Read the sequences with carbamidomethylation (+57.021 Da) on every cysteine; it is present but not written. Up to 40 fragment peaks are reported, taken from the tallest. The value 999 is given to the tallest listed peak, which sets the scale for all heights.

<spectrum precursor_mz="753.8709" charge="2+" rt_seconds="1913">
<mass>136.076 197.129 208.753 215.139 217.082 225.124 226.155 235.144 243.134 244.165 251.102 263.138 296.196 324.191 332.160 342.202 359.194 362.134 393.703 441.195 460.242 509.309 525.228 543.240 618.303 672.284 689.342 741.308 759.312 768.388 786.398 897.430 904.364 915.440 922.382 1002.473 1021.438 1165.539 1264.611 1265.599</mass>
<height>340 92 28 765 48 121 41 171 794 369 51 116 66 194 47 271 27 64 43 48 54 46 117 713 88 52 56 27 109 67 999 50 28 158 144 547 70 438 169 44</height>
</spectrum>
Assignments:
  786.398 y(8)
  243.134 b(2)
  215.139 a(2)
  543.240 int PAGTTD
  1002.473 y(10)
  1165.539 y(11)
  244.165 y(2)
  136.076 imm Y
  342.202 b(3)
  324.191 b(3)-H2O
  235.144 int VY-CO
  1264.611 y(12)
  915.440 y(9)
  225.124 b(2)-H2O
  263.138 int VY
  618.303 y(6)
  768.388 y(8)-H2O
  689.342 y(7)
  460.242 y(4)
  251.102 int YS
  897.430 y(9)-H2O
  217.082 int SE
  393.703 y(8)^2
  226.155 y(2)-H2O
  359.194 y(3)
Peptide: EIVYSEPAGTTDPK (99%)
Modifications: none; Formula: C66H103N15O25; Monoisotopic mass: 1505.7250 Da; Mass error: +1.5 ppm; Bond coverage: 10 of 13; From protein: Fructose-2,6-bisphosphatase (RAM_02540, A0A9R0U5Z2); Order taken from the database: E1-I2, G9-T10, P13-K14

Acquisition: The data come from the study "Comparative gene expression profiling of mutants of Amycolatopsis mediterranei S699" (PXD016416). The sample analysed here came from Amycolatopsis mediterranei S699. Sample conditions: material: cells. Digestion: trypsin. Mass spectrometer: Q Exactive.